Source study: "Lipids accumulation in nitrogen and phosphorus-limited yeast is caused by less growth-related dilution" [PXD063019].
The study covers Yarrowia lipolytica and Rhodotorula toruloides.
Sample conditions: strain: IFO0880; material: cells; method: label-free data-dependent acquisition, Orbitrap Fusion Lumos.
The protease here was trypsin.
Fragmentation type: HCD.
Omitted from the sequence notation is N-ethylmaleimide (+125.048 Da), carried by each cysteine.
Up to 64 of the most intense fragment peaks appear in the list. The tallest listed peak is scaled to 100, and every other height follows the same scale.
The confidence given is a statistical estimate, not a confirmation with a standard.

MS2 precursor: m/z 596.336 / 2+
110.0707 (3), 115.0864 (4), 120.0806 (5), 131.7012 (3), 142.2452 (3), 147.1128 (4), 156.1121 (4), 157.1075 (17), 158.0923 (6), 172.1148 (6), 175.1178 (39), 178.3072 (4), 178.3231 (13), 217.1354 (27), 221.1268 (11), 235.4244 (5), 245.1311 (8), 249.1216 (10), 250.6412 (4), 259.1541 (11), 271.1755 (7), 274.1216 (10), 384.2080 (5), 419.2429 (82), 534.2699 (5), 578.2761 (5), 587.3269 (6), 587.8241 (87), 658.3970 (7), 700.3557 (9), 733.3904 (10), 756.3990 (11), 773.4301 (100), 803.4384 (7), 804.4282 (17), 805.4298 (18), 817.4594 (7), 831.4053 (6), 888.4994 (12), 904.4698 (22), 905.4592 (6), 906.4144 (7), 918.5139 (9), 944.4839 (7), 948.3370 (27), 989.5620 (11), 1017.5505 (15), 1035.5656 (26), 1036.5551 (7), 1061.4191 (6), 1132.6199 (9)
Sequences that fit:
#1 RFAIVADMIR 0.99
Modified residues: none
Molecular formula: C53H90N16O13S
Bonds covered: 7 of 9
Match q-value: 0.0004
Stretches of unproven order: I4-A6
Peak identities: y1 175.12, y3 419.24, y4 534.27, y7 817.46, y8 888.50, y9 1035.57, b6 658.40, b7 773.43, b8 904.47, b9 1017.55, y1-H2O 157.11, y1-NH3 158.09, y2-NH3 271.18, b7-NH3 756.40, a9 989.56, p-H2O²⁺ 587.33, p-NH3²⁺ 587.82, internal MI-CO 217.14, internal MI 245.13, imm F 120.08